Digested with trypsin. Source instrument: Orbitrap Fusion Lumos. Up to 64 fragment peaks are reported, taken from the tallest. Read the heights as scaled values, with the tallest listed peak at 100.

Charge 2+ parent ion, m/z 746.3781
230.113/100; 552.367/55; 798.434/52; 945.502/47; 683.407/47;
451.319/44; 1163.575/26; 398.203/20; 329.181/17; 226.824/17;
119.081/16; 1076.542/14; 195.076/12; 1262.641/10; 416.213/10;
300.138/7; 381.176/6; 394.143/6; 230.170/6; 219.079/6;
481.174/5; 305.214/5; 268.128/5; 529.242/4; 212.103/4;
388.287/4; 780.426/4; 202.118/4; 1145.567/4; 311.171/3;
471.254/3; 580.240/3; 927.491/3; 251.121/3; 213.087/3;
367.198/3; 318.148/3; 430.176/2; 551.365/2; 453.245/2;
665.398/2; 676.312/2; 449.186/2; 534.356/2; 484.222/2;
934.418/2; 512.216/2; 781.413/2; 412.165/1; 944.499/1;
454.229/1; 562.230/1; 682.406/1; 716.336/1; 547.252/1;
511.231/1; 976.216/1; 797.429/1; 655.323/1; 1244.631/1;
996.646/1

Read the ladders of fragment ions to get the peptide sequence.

With m/z 746.3781 and charge 2+, the precursor has a neutral mass of 1490.742 Da.

y series, reading in from the C-terminus, initial value water plus a proton (19.018):
y1 451.319: +432.301 = K(+304.21)
y2 552.367: +101.048 = T
y3 683.407: +131.040 = M
y4 798.434: +115.027 = D
y5 945.502: +147.068 = F
y6 1076.542: +131.040 = M
y7 1163.575: +87.033 = S
y8 1262.641: +99.066 = V
The whole peptide (MH+) lies 229.11 above the last y ion, matching maybe Q + T; order not shown

Here is the b series, read from the N-terminus and starting from a proton (1.007):
b2 230.113: +229.106 = maybe Q + T; order not shown
b3 329.181: +99.068 = V
b4 416.213: +87.032 = S
b5 547.252: +131.039 = M

That gives [229.106]VSMFDMTK(+304.21); these steps do not settle the rest.

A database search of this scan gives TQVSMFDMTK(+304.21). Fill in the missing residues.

- TQ: calculated 229.106, observed 229.106
The whole peptide comes to 1490.743 Da, against 1490.742 measured.

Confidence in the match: 99%
Labelled peaks:
m/z 202.118: a2
m/z 212.103: b2-H2O
m/z 213.087: b2-NH3
m/z 219.079: int(SM)
m/z 230.113: b2
m/z 300.138: int(VSM-H2O)
m/z 305.214: cleaved tag
m/z 311.171: b3-H2O
m/z 318.148: int(VSM)
m/z 329.181: b3
m/z 394.143: int(MFD)
m/z 398.203: b4-H2O
m/z 416.213: b4
m/z 451.319: y1
m/z 481.174: int(SMFD)
m/z 529.242: b5-H2O
m/z 534.356: y2-H2O
m/z 547.252: b5
m/z 552.367: y2
m/z 665.398: y3-H2O
m/z 676.312: b6-H2O
m/z 683.407: y3
m/z 780.426: y4-H2O
m/z 781.413: y4-NH3
m/z 798.434: y4
m/z 927.491: y5-H2O
m/z 945.502: y5
m/z 1076.542: y6
m/z 1145.567: y7-H2O
m/z 1163.575: y7
m/z 1244.631: y8-H2O
m/z 1262.641: y8